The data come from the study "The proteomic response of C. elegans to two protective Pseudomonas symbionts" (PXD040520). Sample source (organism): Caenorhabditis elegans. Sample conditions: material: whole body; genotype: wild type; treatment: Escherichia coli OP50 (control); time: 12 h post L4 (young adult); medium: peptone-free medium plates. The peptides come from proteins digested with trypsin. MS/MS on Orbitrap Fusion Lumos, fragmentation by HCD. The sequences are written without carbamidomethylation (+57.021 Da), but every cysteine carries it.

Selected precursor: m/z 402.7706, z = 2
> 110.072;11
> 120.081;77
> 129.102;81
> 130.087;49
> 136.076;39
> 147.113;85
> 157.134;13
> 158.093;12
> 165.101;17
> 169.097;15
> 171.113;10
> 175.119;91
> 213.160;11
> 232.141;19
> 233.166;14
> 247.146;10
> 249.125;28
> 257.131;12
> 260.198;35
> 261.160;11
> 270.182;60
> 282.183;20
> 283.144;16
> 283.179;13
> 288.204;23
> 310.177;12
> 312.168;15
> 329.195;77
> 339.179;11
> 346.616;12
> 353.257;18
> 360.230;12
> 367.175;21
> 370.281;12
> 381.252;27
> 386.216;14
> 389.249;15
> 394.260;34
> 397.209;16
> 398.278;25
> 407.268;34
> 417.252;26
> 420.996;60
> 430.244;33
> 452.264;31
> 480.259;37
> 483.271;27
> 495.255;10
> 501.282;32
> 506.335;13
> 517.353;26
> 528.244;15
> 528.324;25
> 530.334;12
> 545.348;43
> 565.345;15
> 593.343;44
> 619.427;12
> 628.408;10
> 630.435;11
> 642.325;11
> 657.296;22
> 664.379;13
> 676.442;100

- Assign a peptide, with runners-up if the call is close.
  KGLVFIK
How sure: 0.99

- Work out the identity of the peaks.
  120.081 -> immonium F, 129.102 -> y1-H2O+, 130.087 -> y1-NH3+, 147.113 -> y1+, 169.097 -> b2-NH3+, 260.198 -> y2+, 270.182 -> int(GLV), 282.183 -> b3-NH3+, 360.230 -> int(LVF), 370.281 -> a4+, 381.252 -> b4-NH3+, 394.260 -> precursor-NH3++, 398.278 -> b4+, 407.268 -> y3+, 417.252 -> int(GLVF), 506.335 -> y4+, 517.353 -> a5+, 528.324 -> b5-NH3+, 545.348 -> b5+, 676.442 -> y6+